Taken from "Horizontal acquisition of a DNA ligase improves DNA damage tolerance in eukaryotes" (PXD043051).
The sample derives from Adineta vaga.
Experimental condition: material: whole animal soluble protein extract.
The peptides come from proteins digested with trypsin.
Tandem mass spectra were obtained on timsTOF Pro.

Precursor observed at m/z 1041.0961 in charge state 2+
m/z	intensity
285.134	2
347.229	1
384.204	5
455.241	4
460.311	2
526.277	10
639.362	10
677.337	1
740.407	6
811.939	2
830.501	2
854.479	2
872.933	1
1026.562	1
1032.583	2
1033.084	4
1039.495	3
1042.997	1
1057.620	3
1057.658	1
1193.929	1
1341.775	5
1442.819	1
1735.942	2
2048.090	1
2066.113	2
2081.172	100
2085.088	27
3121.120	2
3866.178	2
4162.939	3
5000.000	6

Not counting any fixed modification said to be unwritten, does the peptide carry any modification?
No, nothing to report.

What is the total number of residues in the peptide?
The peptide is 19 residues long.

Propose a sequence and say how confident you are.
FHVAALTGNLNILQELVTK
Certainty: confident
Also possible: n/a

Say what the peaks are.
mz,ion
285.134,b2
347.229,y3
384.204,b3
455.241,b4
460.311,y4
526.277,b5
639.362,b6
740.407,b7
830.501,y7
1032.583,p-NH3²⁺
1033.084,p-NH3²⁺+i
1057.620,y9
1341.775,y12
1442.819,y13
2081.172,p

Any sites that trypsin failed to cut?
No missed cleavages.

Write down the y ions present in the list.
y3, y4, y7, y9, y12 and y13.